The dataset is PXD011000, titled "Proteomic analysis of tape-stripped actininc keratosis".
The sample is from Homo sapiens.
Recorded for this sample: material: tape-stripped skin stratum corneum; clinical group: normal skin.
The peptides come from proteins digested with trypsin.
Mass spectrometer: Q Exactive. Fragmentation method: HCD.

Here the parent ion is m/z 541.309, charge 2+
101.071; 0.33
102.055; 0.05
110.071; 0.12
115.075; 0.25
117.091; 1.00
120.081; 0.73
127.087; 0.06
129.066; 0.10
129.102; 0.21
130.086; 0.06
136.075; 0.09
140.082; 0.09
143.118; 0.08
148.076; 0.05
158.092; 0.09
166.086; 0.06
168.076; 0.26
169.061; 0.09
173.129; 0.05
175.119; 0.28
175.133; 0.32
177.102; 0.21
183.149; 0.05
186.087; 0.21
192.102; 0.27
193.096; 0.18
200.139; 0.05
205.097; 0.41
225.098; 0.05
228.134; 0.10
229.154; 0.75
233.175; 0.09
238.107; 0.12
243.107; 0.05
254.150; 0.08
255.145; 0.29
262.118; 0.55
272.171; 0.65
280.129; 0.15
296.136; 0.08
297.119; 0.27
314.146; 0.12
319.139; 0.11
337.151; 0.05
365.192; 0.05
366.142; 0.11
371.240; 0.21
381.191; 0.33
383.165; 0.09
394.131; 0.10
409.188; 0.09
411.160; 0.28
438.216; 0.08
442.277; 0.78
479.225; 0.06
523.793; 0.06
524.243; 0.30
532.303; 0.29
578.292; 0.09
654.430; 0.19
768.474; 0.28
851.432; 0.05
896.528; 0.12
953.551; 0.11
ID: QGQNLVAVPR [99%]
Elemental formula: C46H80N16O14
Monoisotopic mass: 1080.6040 Da
Explained intensity: 42%
Bonds covered: 8 of 9
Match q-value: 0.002
Taxon: Homo sapiens
Fragment assignments: y(1) +R at 175.119; y(2) +P at 272.171; y(3) +V at 371.240; y(4) +A at 442.277; y(6) +LV at 654.430; y(7) +N at 768.474; y(8) +Q at 896.528; y(9) +G at 953.551; b(2) +QG at 186.087; b(3) +Q at 314.146; y(2)-NH3 at 255.145; b(2)-H2O at 168.076; b(2)-NH3 at 169.061; b(3)-H2O at 296.136; b(3)-NH3 at 297.119; b(4)-NH3 at 411.160; b(5)-NH3 at 524.243; a(1) at 101.071; a(2) at 158.092; precursor-H2O++ at 532.303; int NL-CO at 200.139; int NL at 228.134; int QN at 243.107